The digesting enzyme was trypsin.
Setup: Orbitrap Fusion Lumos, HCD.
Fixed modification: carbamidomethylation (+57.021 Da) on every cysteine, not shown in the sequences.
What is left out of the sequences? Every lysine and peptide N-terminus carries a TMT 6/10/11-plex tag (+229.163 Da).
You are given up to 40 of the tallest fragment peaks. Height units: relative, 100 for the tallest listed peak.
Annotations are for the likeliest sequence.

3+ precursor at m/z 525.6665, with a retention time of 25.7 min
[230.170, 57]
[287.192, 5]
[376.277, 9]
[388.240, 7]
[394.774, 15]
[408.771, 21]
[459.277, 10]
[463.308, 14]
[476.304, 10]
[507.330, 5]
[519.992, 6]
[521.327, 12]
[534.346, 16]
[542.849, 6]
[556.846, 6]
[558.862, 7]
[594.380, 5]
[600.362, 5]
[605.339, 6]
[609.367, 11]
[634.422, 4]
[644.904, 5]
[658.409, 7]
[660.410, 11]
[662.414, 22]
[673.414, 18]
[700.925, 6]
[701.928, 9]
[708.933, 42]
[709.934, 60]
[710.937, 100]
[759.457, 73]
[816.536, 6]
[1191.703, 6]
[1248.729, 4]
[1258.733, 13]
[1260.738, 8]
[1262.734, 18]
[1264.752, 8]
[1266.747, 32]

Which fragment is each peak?
y1 +K at 376.277 | y2 +S at 463.308 | y3 +A at 534.346 | y5 +PQ at 759.457 | y6^2+ +K at 558.862 | y7^2+ +A at 594.380 | y8^2+ +T at 644.904 | b1 +G at 287.192 | b2 +T at 388.240 | b3 +A at 459.277 | b4 +K at 816.536 | b4^2+ at 408.771 | b6^2+ +PQ at 521.327 | b7^2+ +A at 556.846 | b8^2+ +S at 600.362 | p-17^3+ at 519.992 | cleaved tag at 230.170

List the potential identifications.
GTAKPQASK
Posterior probability: 99%

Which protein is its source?
Nucleolar and coiled-body phosphoprotein 1-like isoform 1 (H671_3g10210, A0A061I786), residues 562 to 570 (not unique: other genes encoding it, 2).

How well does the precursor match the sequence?
Since the calculated m/z is 525.6660, the error works out to +1.0 ppm.

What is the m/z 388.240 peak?
m/z 388.240: b2, the first 2 residues (GT), charge 1+.